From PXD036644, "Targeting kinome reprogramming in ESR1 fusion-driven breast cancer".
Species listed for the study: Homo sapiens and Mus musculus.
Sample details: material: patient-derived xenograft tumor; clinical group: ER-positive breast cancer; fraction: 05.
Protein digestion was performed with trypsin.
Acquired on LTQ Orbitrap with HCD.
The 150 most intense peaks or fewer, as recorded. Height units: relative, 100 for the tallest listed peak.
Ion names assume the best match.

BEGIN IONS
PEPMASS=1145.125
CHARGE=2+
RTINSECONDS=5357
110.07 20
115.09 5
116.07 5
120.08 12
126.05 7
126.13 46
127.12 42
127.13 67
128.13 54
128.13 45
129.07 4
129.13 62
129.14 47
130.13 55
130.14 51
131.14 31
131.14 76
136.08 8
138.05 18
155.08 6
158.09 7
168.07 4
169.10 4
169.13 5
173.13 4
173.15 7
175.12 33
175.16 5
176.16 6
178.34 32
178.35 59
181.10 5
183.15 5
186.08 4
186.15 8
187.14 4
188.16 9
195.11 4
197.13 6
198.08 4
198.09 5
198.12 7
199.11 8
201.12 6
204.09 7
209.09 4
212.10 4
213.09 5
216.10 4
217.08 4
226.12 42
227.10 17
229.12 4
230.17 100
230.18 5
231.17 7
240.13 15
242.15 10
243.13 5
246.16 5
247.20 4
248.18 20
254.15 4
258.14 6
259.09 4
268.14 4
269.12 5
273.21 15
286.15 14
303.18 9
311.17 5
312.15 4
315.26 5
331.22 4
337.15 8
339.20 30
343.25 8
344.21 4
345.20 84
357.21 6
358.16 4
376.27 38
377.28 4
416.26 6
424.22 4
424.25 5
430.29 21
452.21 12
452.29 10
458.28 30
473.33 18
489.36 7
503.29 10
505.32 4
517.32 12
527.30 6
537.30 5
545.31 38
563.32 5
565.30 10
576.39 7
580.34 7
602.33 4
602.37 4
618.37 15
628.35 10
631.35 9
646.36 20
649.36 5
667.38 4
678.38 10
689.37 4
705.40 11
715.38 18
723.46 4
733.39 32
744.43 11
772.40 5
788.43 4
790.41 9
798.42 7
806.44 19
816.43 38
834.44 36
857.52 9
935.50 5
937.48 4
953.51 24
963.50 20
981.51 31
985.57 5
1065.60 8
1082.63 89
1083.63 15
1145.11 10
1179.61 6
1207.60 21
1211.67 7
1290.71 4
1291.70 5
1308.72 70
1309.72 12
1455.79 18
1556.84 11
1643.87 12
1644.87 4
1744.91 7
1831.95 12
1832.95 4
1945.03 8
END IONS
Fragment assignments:
- 230.17: intact tag
- 1082.63: y9
- 345.20: b1
- 131.14: reporter ion
- 1308.72: y11
- 127.13: reporter ion
- 129.13: reporter ion
- 130.13: reporter ion
- 128.13: reporter ion
- 130.14: reporter ion
- 129.14: reporter ion
- 126.13: reporter ion
- 128.13: reporter ion
- 226.12: int. PQ
- 127.12: reporter ion
- 545.31: b3
- 816.43: b6-H2O
- 834.44: b6
- 175.12: y1
- 733.39: b5
- 131.14: reporter ion
- 981.51: b7
- 458.28: b2
- 339.20: int. PQL
- 953.51: a7
- 1207.60: b9
- 430.29: a2
- 646.36: b4
- 963.50: b7-H2O
- 806.44: a6
- 715.38: b5-H2O
- 1455.79: y12
- 227.10: int. PE
- 1083.63: y9 13C
- 618.37: a4
- 286.15: y2-NH3
- 1309.72: y11 13C
- 1831.95: y16
- 120.08: Imm-F
- 517.32: a3
- 452.21: int. PEPQ
- 1643.87: y14
- 705.40: a5
- 1556.84: y13
- 744.43: y6
- 678.38: int. PEPQLL
- 452.29: int. PQLL
- 242.15: int. QL
- 1145.11: precursor++
- 628.35: b4-H2O
- 503.29: y4
- 565.30: int. PEPQL
- 631.35: y5
- 303.18: y2
- 857.52: y7
- 1945.03: y17
- 1065.60: y9-NH3
- 199.11: int. PE-CO
- 580.34: int. PQLLQ
- 231.17: intact tag 13C
- 1211.67: y10
- 158.09: y1-NH3
- 1744.91: y15
- 198.12: int. PQ-CO
- 416.26: y3
- 1179.61: a9
- 527.30: b3-H2O
- 201.12: int. LS
- 1291.70: y11-NH3
- 198.09: int. QS-H2O
- 985.57: y8
- 1290.71: y11-H2O
- 216.10: int. QS
- 1644.87: y14 13C
- 173.13: int. LS-CO
- 667.38: int. PQLLQS
- 1832.95: y16 13C
- 209.09: int. PE-H2O
Possible peptides:
* (tmt)-DLSTSTFPEPQLLQSIQR [very likely, 90%]
Chemical formula: C98[13C]4H166N25[15N]O33 | Monoisotopic mass: 2288.2215 Da | Explained intensity: 76% | Bond coverage: 17 of 17 | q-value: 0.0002 | Stretches of unproven order: none